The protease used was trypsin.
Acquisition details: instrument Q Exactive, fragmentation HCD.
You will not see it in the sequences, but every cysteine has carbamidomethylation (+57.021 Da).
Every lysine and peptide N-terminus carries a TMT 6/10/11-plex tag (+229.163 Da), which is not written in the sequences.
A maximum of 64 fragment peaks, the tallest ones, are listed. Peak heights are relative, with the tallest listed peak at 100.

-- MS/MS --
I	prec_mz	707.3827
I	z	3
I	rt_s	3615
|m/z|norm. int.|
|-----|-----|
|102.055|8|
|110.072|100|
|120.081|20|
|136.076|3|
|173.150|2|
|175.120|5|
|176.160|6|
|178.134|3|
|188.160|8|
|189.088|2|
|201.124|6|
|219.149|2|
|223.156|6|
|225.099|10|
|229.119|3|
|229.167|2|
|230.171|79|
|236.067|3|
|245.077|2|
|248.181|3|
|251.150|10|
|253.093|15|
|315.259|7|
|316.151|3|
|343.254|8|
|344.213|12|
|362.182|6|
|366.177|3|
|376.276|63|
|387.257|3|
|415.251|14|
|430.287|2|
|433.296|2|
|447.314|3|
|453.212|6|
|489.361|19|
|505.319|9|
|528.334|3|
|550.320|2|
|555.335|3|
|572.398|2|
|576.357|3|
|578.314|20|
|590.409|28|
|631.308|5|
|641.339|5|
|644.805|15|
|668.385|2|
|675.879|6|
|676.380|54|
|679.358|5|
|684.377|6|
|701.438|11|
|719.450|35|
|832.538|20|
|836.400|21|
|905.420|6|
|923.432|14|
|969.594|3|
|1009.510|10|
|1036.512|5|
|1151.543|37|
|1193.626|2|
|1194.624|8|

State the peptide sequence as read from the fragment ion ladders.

The precursor, m/z 707.3827 with charge state 3+, has neutral mass 2119.126 Da.

For the y series, read from the C-terminus and start from water plus a proton (19.018):
y1 376.276: +357.258 = K(+229.16)
y2 489.361: +113.085 = L/I
y3 590.409: +101.048 = T
y4 719.450: +129.041 = E
y5 832.538: +113.088 = L/I
y6 969.594: +137.056 = H
From the last y ion to the intact peptide (MH+): 1150.54 = an unresolved gap

Reading from the N-terminal end, the b series starts at a proton (1.007):
b1 344.213: +343.206 = N with the terminal +229.16
b2 415.251: +71.038 = A
b3 578.314: +163.063 = Y
b5 836.400: +258.086 = tentatively E + E
b6 923.432: +87.032 = S
b7 1036.512: +113.080 = L/I
b8 1151.543: +115.031 = D

These singly charged ions give only part of the sequence: NAY<258.086>SLDHLETLK. L = Leu or Ile.

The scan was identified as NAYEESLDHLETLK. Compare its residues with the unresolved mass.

258.086: EE, 258.085 by calculation
Total: 2119.120 Da calculated, 2119.126 Da from the precursor.

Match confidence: firm, 99%
Labelled peaks: 102.055 E immonium, 110.072 H immonium, 136.076 Y immonium, 201.124 int SL, 223.156 int HL-CO, 225.099 int DH-CO, 229.119 int LD, 230.171 cleaved tag, 251.150 int HL, 253.093 int DH, 316.151 int SLD, 344.213 b1, 366.177 int LDH, 376.276 y1, 387.257 a2, 415.251 b2, 453.212 int SLDH, 489.361 y2, 550.320 a3, 572.398 y3-H2O, 578.314 b3, 590.409 y3, 644.805 b9^2+, 701.438 y4-H2O, 719.450 y4, 832.538 y5, 836.400 b5, 905.420 b6-H2O, 923.432 b6, 969.594 y6, 1036.512 b7, 1151.543 b8